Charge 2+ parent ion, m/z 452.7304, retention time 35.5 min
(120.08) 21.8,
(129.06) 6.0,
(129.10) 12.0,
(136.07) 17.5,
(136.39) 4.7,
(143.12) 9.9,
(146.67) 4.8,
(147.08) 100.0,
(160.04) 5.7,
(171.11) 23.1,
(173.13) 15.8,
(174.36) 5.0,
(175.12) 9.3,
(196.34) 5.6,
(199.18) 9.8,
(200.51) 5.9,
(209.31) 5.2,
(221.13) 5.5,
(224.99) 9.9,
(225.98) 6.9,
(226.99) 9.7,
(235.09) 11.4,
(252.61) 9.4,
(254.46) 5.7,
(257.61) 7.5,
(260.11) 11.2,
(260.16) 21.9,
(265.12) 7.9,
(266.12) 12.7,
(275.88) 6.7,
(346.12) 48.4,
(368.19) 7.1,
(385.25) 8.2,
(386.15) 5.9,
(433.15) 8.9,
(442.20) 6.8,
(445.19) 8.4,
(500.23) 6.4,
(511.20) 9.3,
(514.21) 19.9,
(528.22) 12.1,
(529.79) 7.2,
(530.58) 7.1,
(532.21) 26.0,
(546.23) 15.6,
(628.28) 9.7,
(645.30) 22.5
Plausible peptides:
#1 VC[Carbamidomethyl]GQSLLGA (99%)
Precursor error: -2.4 ppm
Neutral mass: 903.446 Da
Order taken from the database: V1-C2, G3-Q4, G8-A9
Assigned peaks:
(120.08) 21.8 = ?,
(129.06) 6.0 = y2-H2O,
(129.10) 12.0 = ?,
(136.07) 17.5 = ?,
(136.39) 4.7 = ?,
(143.12) 9.9 = ?,
(146.67) 4.8 = ?,
(147.08) 100.0 = y2,
(160.04) 5.7 = ?,
(171.11) 23.1 = ?,
(173.13) 15.8 = ?,
(174.36) 5.0 = ?,
(175.12) 9.3 = ?,
(196.34) 5.6 = ?,
(199.18) 9.8 = ?,
(200.51) 5.9 = ?,
(209.31) 5.2 = ?,
(221.13) 5.5 = ?,
(224.99) 9.9 = ?,
(225.98) 6.9 = ?,
(226.99) 9.7 = ?,
(235.09) 11.4 = ?,
(252.61) 9.4 = ?,
(254.46) 5.7 = ?,
(257.61) 7.5 = ?,
(260.11) 11.2 = b2,
(260.16) 21.9 = y3,
(265.12) 7.9 = ?,
(266.12) 12.7 = ?,
(275.88) 6.7 = ?,
(346.12) 48.4 = internal-C[Carbamidomethyl]GQ,
(368.19) 7.1 = ?,
(385.25) 8.2 = ?,
(386.15) 5.9 = ?,
(433.15) 8.9 = internal-C[Carbamidomethyl]GQS,
(442.20) 6.8 = ?,
(445.19) 8.4 = b4,
(500.23) 6.4 = ?,
(511.20) 9.3 = ?,
(514.21) 19.9 = b5-H2O,
(528.22) 12.1 = ?,
(529.79) 7.2 = ?,
(530.58) 7.1 = ?,
(532.21) 26.0 = b5,
(546.23) 15.6 = ?,
(628.28) 9.7 = b6-NH3,
(645.30) 22.5 = b6

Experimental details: The peptides result from digestion with trypsin. Note that the data were acquired on LTQ Orbitrap Elite with HCD fragmentation.